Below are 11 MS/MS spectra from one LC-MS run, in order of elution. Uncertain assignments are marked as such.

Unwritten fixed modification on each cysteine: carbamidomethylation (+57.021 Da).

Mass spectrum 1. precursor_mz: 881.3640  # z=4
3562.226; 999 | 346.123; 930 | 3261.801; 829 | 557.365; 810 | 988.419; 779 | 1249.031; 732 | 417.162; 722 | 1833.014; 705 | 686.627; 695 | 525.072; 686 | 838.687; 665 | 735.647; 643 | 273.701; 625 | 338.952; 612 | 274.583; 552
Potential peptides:
1. TDEAQPDVKEEEEEEEGEEEEEEKAEEAEK, probability 60%
Peak annotations:
b3	346.123
b4	417.162

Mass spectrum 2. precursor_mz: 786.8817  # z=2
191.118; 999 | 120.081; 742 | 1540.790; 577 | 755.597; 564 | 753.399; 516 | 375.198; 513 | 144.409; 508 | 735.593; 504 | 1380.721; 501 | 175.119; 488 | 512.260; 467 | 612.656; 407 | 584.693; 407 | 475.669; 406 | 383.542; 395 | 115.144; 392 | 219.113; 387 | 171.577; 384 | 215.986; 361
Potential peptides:
1. AFVDNCLQLHAER, probability 90%
Peak annotations:
a2	191.118
imm F	120.081
y6	753.399
y3	375.198
y1	175.119
y4	512.260
b2	219.113

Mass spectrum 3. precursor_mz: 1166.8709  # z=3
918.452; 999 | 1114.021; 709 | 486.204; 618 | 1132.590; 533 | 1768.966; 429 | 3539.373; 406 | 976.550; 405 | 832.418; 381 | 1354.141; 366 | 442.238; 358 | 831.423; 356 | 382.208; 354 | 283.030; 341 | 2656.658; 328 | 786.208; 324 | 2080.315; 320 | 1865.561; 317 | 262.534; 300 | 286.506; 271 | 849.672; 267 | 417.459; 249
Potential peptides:
1. ECLTQCPQGVVPACHNAEDTVTISGPQDSISK, probability 60%
Peak annotations:
y9	918.452
y21 2+	1114.021
b4-H2O	486.204
y11	1132.590
y26 2+	1354.141
y8	831.423
int PQGV	382.208

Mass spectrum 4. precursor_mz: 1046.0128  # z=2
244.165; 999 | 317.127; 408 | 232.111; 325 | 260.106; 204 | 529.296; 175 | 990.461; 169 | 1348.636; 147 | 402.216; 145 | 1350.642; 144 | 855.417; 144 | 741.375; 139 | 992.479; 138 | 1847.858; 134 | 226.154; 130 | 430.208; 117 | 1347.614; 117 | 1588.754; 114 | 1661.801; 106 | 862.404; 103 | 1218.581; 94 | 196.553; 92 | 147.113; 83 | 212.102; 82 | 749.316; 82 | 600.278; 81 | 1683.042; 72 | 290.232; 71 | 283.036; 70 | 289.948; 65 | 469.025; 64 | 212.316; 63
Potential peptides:
1. CVGIAEIDGAIHNPDGIDPK, probability 99%
Peak annotations:
y2	244.165
b3	317.127
a2	232.111
b2	260.106
y5	529.296
y13	1348.636
a4	402.216
b13	1350.642
y8	855.417
y7	741.375
y9	992.479
b18	1847.858
y2-H2O	226.154
b4	430.208
y16	1661.801
b12-H2O	1218.581
y1	147.113
int NP	212.102

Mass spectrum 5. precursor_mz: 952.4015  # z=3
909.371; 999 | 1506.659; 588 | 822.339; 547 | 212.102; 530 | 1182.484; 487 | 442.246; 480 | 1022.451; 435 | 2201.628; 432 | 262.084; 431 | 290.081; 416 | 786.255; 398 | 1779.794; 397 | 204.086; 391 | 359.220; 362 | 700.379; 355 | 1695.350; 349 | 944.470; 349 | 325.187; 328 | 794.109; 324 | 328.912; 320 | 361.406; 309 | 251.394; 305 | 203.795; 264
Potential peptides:
1. TCLDVDECELNPNICLSGNCENTK, probability 90%
Peak annotations:
y8	909.371
y13	1506.659
y7	822.339
y10	1182.484
y9	1022.451
b2	262.084
int LNP	325.187

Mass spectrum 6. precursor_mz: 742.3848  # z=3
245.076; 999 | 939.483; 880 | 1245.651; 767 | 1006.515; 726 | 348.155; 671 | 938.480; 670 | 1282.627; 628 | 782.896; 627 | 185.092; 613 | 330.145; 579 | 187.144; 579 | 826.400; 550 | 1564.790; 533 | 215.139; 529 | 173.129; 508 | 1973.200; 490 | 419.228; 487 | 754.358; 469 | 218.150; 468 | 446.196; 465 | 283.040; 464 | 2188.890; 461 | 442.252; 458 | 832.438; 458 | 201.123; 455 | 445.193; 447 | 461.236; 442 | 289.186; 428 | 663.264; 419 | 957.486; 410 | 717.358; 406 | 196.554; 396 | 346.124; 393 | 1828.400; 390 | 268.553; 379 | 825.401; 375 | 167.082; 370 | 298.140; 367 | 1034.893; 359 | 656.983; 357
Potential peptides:
1. ITPSYVAFTSEGERLIGDAAK, probability 90%
Peak annotations:
y12	1245.651
int PSY	348.155
y15 2+	782.896
int PSY-H2O	330.145
a2	187.144
y15	1564.790
b2	215.139
int VAFT	419.228
y2	218.150
y16 2+	832.438
y2-NH3	201.123
y5	461.236
y3	289.186
y18 2+	957.486

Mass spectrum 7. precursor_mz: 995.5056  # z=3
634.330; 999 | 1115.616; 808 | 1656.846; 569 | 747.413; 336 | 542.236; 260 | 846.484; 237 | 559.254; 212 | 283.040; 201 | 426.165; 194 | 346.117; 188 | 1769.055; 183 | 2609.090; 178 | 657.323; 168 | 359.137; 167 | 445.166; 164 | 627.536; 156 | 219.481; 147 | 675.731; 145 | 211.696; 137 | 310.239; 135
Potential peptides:
1. SNNEIVISPTCIPVCGQPTAVIPAYQR, probability 90%
Peak annotations:
y5	634.330
y10	1115.616
y15	1656.846
y6	747.413
int PVCGQ	542.236
y7	846.484
int CGQ	346.117
b6	657.323
int PTC	359.137
b4	445.166

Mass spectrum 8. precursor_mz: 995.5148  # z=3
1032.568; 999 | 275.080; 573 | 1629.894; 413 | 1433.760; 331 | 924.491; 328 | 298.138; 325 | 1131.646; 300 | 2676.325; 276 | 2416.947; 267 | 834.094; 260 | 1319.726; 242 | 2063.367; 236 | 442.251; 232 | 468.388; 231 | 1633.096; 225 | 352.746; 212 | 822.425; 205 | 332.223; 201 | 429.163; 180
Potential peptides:
1. NCPEAVICIIANPVNSTVPITSEVMKK, probability 90%
Peak annotations:
y9	1032.568
b2	275.080
y15	1629.894
y13	1433.760
int PEA	298.138
y10	1131.646
y12	1319.726
y7	822.425

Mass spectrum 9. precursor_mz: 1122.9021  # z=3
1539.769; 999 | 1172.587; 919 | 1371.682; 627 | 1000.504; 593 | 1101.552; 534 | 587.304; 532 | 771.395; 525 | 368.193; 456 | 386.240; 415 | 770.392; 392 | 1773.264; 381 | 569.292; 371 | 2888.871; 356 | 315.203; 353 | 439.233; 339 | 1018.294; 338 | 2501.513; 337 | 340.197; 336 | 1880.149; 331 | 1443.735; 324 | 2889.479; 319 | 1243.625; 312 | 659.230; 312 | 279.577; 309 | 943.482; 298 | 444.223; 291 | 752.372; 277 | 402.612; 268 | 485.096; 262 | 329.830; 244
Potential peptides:
1. ALTSVDIGSLICNVGAGGAAPAGAAATGTAAAAGDAPAK, probability 90%
Peak annotations:
y19	1539.769
y14	1172.587
y17	1371.682
y12	1000.504
y13	1101.552
b6	587.304
y9	771.395
int PAGAA	368.193
y4	386.240
y19 2+	770.392
b6-H2O	569.292
y3	315.203
b14	1443.735
y15	1243.625
y11	943.482

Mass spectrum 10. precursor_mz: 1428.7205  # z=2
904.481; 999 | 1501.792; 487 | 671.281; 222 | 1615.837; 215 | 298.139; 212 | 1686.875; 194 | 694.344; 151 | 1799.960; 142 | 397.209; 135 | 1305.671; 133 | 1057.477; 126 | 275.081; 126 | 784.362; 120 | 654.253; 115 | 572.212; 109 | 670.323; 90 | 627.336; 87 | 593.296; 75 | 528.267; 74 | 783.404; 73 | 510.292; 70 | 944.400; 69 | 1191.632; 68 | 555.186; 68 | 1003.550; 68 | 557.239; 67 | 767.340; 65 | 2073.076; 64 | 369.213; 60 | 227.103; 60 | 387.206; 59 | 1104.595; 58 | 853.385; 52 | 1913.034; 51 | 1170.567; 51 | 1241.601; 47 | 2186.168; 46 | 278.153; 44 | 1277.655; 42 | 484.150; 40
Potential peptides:
1. NCPEAVICIIANPVNSTVPITSEVMK, probability 99%
Peak annotations:
y8	904.481
y14	1501.792
b6	671.281
y15	1615.837
int PEA	298.139
y16	1686.875
y6	694.344
y17	1799.960
int PEAV	397.209
y12	1305.671
b9	1057.477
b2	275.081
b7	784.362
b6-NH3	654.253
b5	572.212
int PEAVIC	670.323
int PITSEV	627.336
y5	593.296
int PITSE	528.267
int PEAVI	510.292
b8	944.400
y11	1191.632
b5-NH3	555.186
y9	1003.550
b7-NH3	767.340
y19	2073.076
int PE	227.103
int ICI	387.206
y10	1104.595
y18	1913.034
b10	1170.567
b11	1241.601
y20	2186.168
y2	278.153
b4-NH3	484.150

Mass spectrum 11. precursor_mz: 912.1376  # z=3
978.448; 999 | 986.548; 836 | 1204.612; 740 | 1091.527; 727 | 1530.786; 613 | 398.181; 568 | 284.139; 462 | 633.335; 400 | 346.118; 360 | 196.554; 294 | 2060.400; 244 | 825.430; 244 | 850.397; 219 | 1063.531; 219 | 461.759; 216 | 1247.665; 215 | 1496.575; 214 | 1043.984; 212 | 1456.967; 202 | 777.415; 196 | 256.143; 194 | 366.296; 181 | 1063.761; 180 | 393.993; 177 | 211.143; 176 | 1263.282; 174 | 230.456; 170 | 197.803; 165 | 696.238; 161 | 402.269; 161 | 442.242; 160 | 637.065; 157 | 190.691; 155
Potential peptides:
1. HEPIGVCGQIIPWNFPLLMQAWK, probability 90%
Peak annotations:
b9	978.448
y8	986.548
b11	1204.612
b10	1091.527
y12	1530.786
int PWN	398.181
int PW	284.139
b6	633.335
int CGQ	346.118
b8	850.397
a10	1063.531
y10	1247.665
int PW-CO	256.143
int PI	211.143

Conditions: Organism: Sparus aurata. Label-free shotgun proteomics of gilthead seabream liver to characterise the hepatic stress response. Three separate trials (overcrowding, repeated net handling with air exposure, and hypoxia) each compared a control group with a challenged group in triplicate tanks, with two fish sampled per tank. Conditions of this sample: material: liver; trial: net handling; time: 45 days. Digestion protease: trypsin. MS instrument: Q Exactive.